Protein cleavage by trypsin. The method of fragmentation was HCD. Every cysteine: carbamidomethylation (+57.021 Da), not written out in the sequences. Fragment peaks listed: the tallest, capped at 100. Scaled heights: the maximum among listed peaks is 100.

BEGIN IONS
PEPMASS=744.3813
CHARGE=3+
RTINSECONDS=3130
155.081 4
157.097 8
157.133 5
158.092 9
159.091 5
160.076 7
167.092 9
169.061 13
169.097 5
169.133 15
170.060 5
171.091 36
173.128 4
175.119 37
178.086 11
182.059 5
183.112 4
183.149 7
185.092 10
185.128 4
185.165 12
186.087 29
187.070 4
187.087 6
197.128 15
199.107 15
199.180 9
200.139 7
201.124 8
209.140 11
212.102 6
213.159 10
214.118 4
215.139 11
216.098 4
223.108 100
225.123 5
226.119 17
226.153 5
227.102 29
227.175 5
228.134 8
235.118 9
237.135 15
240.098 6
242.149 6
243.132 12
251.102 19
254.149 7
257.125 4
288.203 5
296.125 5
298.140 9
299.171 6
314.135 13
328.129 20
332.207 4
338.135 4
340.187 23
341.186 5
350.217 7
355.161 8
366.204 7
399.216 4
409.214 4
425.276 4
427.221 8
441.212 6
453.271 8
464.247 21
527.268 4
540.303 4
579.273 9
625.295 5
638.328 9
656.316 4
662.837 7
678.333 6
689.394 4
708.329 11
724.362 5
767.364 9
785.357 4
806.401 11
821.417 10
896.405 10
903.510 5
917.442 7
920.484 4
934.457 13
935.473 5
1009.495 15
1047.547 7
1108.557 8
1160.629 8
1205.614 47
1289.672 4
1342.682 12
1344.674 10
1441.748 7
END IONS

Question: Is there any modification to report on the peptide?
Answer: No.

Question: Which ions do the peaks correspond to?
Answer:
y1 175.119
y5 638.328
y6 767.364
y7 896.405
y8 1009.495
y9 1108.557
y10 1205.614
y11 1342.682
y12 1441.748
b2 251.102
b3 338.135
y1-NH3 158.092
y11-H2O++ 662.837
a2 223.108
int(SPE-H2O) 296.125
int(SPE) 314.135
int(PEL) 340.187
int(IVH) 350.217
int(SPEL) 427.221
int(PELI) 453.271
int(PELIVH) 689.394

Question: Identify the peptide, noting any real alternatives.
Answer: SYSPELIVHPVLEESYNVR [confident]

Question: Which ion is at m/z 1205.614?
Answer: m/z 1205.614: y10, the last 10 residues (PVLEESYNVR), charge 1+.

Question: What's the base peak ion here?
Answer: You are looking at a2 at m/z 223.108, which corresponds to the first 2 residues (SY), charge 1+, minus CO.

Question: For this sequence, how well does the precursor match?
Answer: With a calculated m/z of 744.3829, the error comes to -2.2 ppm.

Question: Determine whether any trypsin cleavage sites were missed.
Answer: Count: 0.